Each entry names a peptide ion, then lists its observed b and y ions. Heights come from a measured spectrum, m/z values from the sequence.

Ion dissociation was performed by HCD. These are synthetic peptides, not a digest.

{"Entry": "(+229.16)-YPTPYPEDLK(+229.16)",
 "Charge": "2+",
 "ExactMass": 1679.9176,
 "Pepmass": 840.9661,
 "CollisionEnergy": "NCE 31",
 "peaks": [[376.276,19,"y1"],[393.234,100,"b1"],[415.745,7,"y5²⁺"],[489.360,48,"y2"],[490.286,5,"b2"],[497.276,2,"y6²⁺"],[545.803,7,"y7²⁺"],[591.334,22,"b3"],[596.327,2,"y8²⁺"],[604.387,9,"y3"],[644.853,9,"y9²⁺"],[830.482,46,"y5"],[851.450,16,"b5"],[1077.545,3,"b7"],[1090.598,35,"y7"],[1191.646,6,"y8"],[1192.572,20,"b8"],[1288.699,57,"y9"]]}

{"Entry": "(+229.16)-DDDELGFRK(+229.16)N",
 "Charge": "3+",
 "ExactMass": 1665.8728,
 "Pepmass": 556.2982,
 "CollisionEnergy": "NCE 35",
 "peaks": [[133.061,5,"y1"],[323.714,2,"y3²⁺"],[345.197,20,"b1"],[397.248,2,"y4²⁺"],[425.758,6,"y5²⁺"],[460.224,33,"b2"],[482.301,100,"y6²⁺"],[490.319,30,"y2"],[546.822,97,"y7²⁺"],[575.251,100,"b3"],[589.288,14,"b8²⁺"],[604.335,29,"y8²⁺"],[661.849,20,"y9²⁺"],[704.294,67,"b4"],[817.378,9,"b5"],[850.510,1,"y5"],[874.399,14,"b6"],[1021.468,2,"b7"]]}

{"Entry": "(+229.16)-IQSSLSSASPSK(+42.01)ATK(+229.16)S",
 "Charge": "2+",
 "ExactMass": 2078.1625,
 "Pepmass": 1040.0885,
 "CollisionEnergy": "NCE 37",
 "peaks": [[343.254,100,"b1"],[463.308,48,"y2"],[471.313,67,"b2"],[558.345,57,"b3"],[564.355,75,"y3"],[635.393,57,"y4"],[645.377,56,"b4"],[758.461,45,"b5"],[805.498,21,"y5"],[845.493,29,"b6"],[932.525,34,"b7"],[987.567,23,"b15²⁺"],[989.583,89,"y7"],[1003.562,32,"b8"],[1076.615,32,"y8"],[1090.594,45,"b9"],[1234.684,18,"y10"],[1321.716,17,"y11"]]}

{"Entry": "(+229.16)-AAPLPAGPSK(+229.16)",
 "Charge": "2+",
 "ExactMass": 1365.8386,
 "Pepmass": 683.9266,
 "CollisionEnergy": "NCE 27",
 "peaks": [[301.207,27,"b1"],[372.244,100,"b2"],[376.276,8,"y1"],[393.240,19,"y6²⁺"],[469.297,5,"b3"],[498.308,9,"y8²⁺"],[533.827,13,"y9²⁺"],[560.361,12,"y3"],[582.381,59,"b4"],[617.382,22,"y4"],[688.419,4,"y5"],[750.471,10,"b6"],[785.472,74,"y6"],[807.493,5,"b7"],[898.556,4,"y7"],[995.609,62,"y8"],[1066.646,12,"y9"]]}

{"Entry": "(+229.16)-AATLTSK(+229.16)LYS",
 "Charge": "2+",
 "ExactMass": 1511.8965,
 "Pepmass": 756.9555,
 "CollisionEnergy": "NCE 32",
 "peaks": [[301.207,51,"b1"],[372.244,38,"b2"],[473.292,34,"b3"],[566.361,74,"b7²⁺"],[586.376,30,"b4"],[622.903,81,"b8²⁺"],[687.424,27,"b5"],[704.434,100,"b9²⁺"],[739.455,20,"y4"],[774.456,13,"b6"],[826.487,23,"y5"],[927.535,44,"y6"],[1040.619,22,"y7"],[1141.667,35,"y8"],[1212.704,35,"y9"]]}

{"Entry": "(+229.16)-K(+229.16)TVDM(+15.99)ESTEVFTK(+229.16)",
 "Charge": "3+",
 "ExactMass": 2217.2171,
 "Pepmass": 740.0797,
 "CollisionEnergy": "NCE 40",
 "peaks": [[294.218,4,"b1²⁺"],[344.742,12,"b2²⁺"],[376.276,38,"y1"],[394.276,9,"b3²⁺"],[451.789,100,"b4²⁺"],[477.323,49,"y2"],[525.307,4,"b5²⁺"],[587.428,7,"b1"],[589.828,7,"b6²⁺"],[624.392,65,"y3"],[633.344,7,"b7²⁺"],[683.868,4,"b8²⁺"],[688.476,4,"b2"],[723.460,28,"y4"],[748.389,7,"b9²⁺"],[787.544,3,"b3"],[797.924,1,"b10²⁺"],[852.503,14,"y5"],[902.571,16,"b4"],[953.551,10,"y6"],[1040.583,9,"y7"],[1169.625,4,"y8"],[1842.956,1,"b12"]]}

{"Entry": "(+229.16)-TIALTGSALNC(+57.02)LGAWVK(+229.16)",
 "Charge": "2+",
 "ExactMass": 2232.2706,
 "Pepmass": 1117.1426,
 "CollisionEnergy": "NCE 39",
 "peaks": [[331.218,36,"b1"],[376.276,100,"y1"],[444.302,43,"b2"],[475.344,26,"y2"],[515.339,61,"b3"],[628.423,31,"b4"],[661.423,28,"y3"],[729.471,16,"b5"],[732.461,9,"y4"],[786.492,8,"b6"],[789.482,20,"y5"],[873.524,17,"b7"],[902.566,7,"y6"],[944.561,18,"b8"],[1057.646,10,"b9"],[1062.597,7,"y7"],[1171.688,6,"b10"],[1176.640,9,"y8"],[1289.724,5,"y9"],[1331.719,7,"b11"],[1504.814,5,"y12"],[1605.862,3,"y13"]]}

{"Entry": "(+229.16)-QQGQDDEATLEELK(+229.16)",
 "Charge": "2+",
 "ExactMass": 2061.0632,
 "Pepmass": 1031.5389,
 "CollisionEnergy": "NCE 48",
 "peaks": [[358.229,100,"b1"],[376.276,42,"y1"],[486.287,37,"b2"],[489.360,18,"y2"],[543.309,18,"b3"],[618.402,6,"y3"],[671.367,10,"b4"],[747.445,3,"y4"],[786.394,13,"b5"],[860.529,2,"y5"],[901.421,23,"b6"],[1030.464,8,"b7"],[1101.501,4,"b8"],[1202.549,2,"b9"]]}

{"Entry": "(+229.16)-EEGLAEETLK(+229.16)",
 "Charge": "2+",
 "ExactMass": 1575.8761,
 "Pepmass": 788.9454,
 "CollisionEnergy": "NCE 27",
 "peaks": [[359.213,47,"b1"],[376.276,100,"y1"],[460.269,10,"y6²⁺"],[488.255,81,"b2"],[489.360,30,"y2"],[545.277,16,"b3"],[590.407,48,"y3"],[658.361,56,"b4"],[719.450,42,"y4"],[729.398,45,"b5"],[848.493,37,"y5"],[858.441,44,"b6"],[919.530,36,"y6"],[987.483,26,"b7"],[1088.531,12,"b8"],[1089.635,39,"y8"],[1201.615,19,"b9"],[1218.678,19,"y9"]]}

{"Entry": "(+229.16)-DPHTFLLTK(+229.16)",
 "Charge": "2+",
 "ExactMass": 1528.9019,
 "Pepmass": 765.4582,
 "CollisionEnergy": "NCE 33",
 "peaks": [[345.197,100,"b1"],[376.276,40,"y1"],[442.250,5,"b2"],[477.323,27,"y2"],[544.837,7,"y7²⁺"],[579.309,12,"b3"],[590.407,23,"y3"],[593.363,21,"y8²⁺"],[680.357,9,"b4"],[703.492,16,"y4"],[827.425,8,"b5"],[850.560,20,"y5"],[940.509,9,"b6"],[951.608,21,"y6"],[1053.593,7,"b7"],[1088.667,2,"y7"],[1154.641,4,"b8"],[1185.719,30,"y8"]]}

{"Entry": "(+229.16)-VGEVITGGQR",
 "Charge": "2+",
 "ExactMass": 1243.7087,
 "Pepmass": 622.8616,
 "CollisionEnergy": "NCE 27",
 "peaks": [[175.119,50,"y1"],[303.178,5,"y2"],[329.239,75,"b1"],[360.199,3,"y3"],[386.260,13,"b2"],[417.220,9,"y4"],[515.303,42,"b3"],[518.268,14,"y5"],[614.371,100,"b4"],[631.352,19,"y6"],[727.455,41,"b5"],[730.421,26,"y7"],[828.503,23,"b6"],[859.463,5,"y8"],[885.524,7,"b7"],[916.485,51,"y9"],[942.546,10,"b8"],[1070.604,17,"b9"]]}